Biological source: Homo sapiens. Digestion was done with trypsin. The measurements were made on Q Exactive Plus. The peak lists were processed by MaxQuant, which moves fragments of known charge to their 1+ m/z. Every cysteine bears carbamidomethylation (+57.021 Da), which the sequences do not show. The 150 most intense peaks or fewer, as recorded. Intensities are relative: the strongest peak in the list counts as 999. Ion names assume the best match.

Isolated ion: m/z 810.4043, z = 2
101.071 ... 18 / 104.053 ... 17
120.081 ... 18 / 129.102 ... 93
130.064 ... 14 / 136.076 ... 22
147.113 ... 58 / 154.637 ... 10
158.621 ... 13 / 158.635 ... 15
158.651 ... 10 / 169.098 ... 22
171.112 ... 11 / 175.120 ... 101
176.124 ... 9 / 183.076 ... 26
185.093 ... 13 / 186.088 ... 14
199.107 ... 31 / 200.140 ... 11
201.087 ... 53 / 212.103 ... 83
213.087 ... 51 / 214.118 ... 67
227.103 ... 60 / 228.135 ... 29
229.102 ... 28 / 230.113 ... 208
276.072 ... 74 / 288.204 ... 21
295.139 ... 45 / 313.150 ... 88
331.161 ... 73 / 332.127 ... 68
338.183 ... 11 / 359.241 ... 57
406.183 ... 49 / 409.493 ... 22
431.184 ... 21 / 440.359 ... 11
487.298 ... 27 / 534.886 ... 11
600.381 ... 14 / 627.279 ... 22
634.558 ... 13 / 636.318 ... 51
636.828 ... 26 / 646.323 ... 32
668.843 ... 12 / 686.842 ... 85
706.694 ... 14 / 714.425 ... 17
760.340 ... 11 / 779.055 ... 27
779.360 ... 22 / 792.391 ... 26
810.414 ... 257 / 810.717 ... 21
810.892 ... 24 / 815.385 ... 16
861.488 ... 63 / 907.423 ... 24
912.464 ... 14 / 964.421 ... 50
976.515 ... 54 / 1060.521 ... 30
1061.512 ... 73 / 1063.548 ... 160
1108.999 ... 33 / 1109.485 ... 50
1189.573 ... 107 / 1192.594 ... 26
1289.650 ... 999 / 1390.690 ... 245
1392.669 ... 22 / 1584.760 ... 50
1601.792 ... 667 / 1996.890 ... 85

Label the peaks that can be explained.
1289.650 y11+, 1390.690 y12+, 230.113 b2+, 1063.548 y9+, 175.120 y1+, 313.150 b3-H2O+, 686.842 y12-H2O++, 212.103 b2-H2O+, 331.161 b3+, 861.488 y7+, 227.103 int PE, 359.241 y3+, 976.515 y8+, 213.087 b2-NH3+, 636.318 y11-H2O++, 199.107 int TP, 228.135 int NL, 487.298 y4+, 1192.594 y10+, 288.204 y2+, 120.081 immonium F, 101.071 a1+, 714.425 y6+, 600.381 y5+, 200.140 int NL-CO, 171.112 int TP-CO, 176.124 y1+ 13C

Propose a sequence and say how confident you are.
QTTPESDFNLQALR 99%

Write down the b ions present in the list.
b2 and b3.

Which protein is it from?
HAUS augmin-like complex subunit 6 (HAUS6, Q7Z4H7), residues 821 to 834.